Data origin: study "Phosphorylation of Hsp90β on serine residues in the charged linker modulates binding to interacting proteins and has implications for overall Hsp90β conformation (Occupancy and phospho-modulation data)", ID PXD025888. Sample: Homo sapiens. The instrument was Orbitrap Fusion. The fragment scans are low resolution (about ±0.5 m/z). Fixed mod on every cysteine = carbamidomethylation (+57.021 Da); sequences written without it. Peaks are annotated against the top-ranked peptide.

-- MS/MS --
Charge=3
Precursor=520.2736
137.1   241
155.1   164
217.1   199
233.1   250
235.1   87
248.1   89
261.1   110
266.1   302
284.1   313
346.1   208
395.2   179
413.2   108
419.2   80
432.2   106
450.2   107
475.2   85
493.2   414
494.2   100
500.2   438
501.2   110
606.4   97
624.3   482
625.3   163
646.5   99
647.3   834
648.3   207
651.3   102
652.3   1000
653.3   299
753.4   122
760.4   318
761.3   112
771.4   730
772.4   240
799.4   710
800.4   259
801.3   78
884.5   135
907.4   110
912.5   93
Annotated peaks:
| m/z | ion |
|---|---|
| 137.1 | y1-H2O |
| 155.1 | y1 |
| 261.1 | b5²⁺ |
| 266.1 | y2-H2O |
| 284.1 | y2 |
| 346.1 | b3-NH3 |
| 395.2 | y3-H2O |
| 413.2 | y3 |
| 432.2 | b4-H2O |
| 450.2 | b4 |
| 500.2 | y4 |
| 501.2 | y4 iso1 |
| 647.3 | y5 |
| 652.3 | b6 |
| 653.3 | b6 iso1 |
| 760.4 | y6 |
| 761.3 | y6 iso1 |
| 799.4 | b7 |
| 800.4 | b7 iso1 |
| 907.4 | y7 |
| 912.5 | b8 |
Top candidate: R(+10)PVSAMFIFSEEK(+8) - 99%
Formula: C58[13C]12H109N11[15N]6O20S; Theoretical neutral mass: 1557.7980 Da; Intensity explained: 62%; Protein: Nucleolar transcription factor 1 (UBTF, P17480); Residues the ladder does not order: R1-S4